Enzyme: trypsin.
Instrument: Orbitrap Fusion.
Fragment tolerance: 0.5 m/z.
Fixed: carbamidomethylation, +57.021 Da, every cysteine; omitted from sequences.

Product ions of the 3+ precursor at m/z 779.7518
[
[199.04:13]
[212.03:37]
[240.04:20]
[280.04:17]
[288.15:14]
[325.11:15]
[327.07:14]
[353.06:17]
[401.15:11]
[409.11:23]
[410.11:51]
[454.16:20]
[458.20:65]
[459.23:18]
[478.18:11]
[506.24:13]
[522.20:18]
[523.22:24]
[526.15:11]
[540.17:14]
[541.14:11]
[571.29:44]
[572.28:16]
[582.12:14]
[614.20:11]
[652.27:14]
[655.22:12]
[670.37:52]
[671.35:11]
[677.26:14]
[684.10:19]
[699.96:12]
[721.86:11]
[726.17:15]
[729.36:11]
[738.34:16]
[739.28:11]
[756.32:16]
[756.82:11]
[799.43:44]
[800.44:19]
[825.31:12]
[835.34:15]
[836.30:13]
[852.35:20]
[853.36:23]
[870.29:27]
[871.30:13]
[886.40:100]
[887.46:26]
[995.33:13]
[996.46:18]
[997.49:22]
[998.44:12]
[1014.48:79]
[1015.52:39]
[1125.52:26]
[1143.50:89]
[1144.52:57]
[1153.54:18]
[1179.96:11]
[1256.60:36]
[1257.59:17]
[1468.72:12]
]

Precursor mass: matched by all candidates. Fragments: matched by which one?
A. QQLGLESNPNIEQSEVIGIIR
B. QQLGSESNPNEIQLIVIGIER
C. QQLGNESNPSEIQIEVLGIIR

Option A, QQLGLESNPNIEQSEVIGIIR. Matching the b and y ions to the spectrum gives 14 for A, 2 for B and 9 for C.

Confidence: 0.99
Fragment matches: b2-NH3 (240.04) | y2 (288.15) | b3-NH3 (353.06) | y3 (401.15) | b4-H2O (409.11) | b4-NH3 (410.11) | y4 (458.20) | y4 13C (459.23) | b5-H2O (522.20) | b5-NH3 (523.22) | b5 (540.17) | y5 (571.29) | b6-NH3 or y6-H2O (652.27) | y6 (670.37) | y6 13C (671.35) | b13²⁺ (726.17) | b7-H2O (738.34) | b7 (756.32) | y7 (799.43) | y7 13C (800.44) | b15-H2O²⁺ (825.31) | y15²⁺ (835.34) | b8-H2O (852.35) | b8-NH3 (853.36) | b8 (870.29) | b8 13C (871.30) | y8 (886.40) | y8 13C (887.46) | y9-H2O (996.46) | y9-NH3 (997.49) | y9-NH3 13C (998.44) | y9 (1014.48) | y9 13C (1015.52) | y10-H2O (1125.52) | y10 (1143.50) | y10 13C (1144.52) | y11 (1256.60) | y11 13C (1257.59)